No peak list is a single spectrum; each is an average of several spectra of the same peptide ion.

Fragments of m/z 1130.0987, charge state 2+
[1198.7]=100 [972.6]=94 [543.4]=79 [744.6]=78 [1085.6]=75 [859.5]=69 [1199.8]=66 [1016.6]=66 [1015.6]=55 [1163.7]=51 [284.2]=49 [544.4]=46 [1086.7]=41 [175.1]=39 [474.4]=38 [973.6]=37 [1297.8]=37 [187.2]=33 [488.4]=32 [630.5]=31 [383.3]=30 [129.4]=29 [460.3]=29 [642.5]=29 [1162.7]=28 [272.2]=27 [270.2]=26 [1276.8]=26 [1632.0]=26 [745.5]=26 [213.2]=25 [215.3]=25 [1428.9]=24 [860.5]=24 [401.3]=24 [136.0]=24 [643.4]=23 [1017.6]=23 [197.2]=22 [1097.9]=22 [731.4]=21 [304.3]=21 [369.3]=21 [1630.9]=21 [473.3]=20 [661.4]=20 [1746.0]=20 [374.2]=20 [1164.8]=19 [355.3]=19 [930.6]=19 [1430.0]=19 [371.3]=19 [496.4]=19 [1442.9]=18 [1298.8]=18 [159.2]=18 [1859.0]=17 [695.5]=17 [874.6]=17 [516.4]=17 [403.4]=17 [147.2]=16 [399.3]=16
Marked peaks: 175.1 (y1) | 187.2 (a2) | 197.2 (b2-18) | 215.3 (b2) | 284.2 (b3-18) | 304.3 (y2) | 383.3 (b4-18) | 401.3 (b4) | 403.4 (y3) | 474.4 (y4) | 496.4 (b5-18) | 543.4 (y10^2+) | 630.5 (y6) | 744.6 (y7) | 745.5 (y7 isotope) | 859.5 (y8) | 860.5 (y8 isotope) | 972.6 (y9) | 973.6 (y9 isotope) | 1085.6 (y10) | 1086.7 (y10 isotope) | 1198.7 (y11) | 1199.8 (y11 isotope) | 1297.8 (y12) | 1298.8 (y12 isotope) | 1428.9 (y13) | 1430.0 (y13 isotope) | 1630.9 (y15) | 1632.0 (y15 isotope) | 1746.0 (y16) | 1859.0 (y17)
Matches:
  ITSVLDSDMVLLLDNGVAVER: 99%
Chemical formula: C97H167N25O34S
Calculated mass: 2258.1828 Da
Explained intensity: 59%

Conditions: Taxon: Zea mays. The peptide ions were fragmented by HCD. Fragments were measured at unit resolution, so match them within 0.5 m/z.